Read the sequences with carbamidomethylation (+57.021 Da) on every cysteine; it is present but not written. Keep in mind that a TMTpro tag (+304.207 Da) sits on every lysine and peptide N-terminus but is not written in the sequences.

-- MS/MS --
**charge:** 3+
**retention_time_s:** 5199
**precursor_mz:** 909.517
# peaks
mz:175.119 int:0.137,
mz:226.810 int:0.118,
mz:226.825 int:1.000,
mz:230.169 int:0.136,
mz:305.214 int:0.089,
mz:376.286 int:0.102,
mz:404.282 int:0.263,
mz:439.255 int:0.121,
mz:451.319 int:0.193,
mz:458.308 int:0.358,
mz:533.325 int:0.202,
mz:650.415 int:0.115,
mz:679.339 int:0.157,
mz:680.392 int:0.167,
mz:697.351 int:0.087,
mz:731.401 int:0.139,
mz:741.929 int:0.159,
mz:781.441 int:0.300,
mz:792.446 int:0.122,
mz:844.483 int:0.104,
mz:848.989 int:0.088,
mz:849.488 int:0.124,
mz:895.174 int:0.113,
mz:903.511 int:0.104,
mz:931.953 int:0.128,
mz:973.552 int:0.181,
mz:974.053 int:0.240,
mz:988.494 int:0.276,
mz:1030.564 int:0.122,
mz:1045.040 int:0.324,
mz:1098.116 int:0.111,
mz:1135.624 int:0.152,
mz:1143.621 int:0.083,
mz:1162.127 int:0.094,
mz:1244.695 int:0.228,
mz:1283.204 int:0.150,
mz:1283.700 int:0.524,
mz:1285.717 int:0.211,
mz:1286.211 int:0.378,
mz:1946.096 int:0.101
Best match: VEFTPGKDTLWLTGDLVAR (confidence 99%)
PTMs: only the fixed ones | Elemental formula: C113[13C]14H202N26[15N]4O35 | Intensity explained: 44% | Measured neutral mass: 2725.529 Da | Residues the ladder does not order: P5-D8, T13-D15, L16-A18
Marked peaks: 175.119 [y1], 458.308 [y4], 731.401 [y7], 844.483 [y8], 1030.564 [y9], 1244.695 [y11], 1946.096 [y15], 973.552 [y15^2], 1162.127 [y18^2], 404.282 [b1], 533.325 [b2], 680.392 [b3], 781.441 [b4], 741.929 [b8^2], 792.446 [b9^2], 848.989 [b10^2], 376.286 [a1], 903.511 [parent-H2O^3], 305.214 [intact tag], 849.488 [b10^2 M+1], 974.053 [y15^2 M+1]

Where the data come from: Protease for the digest: trypsin. Instrument for these spectra: Orbitrap Fusion Lumos.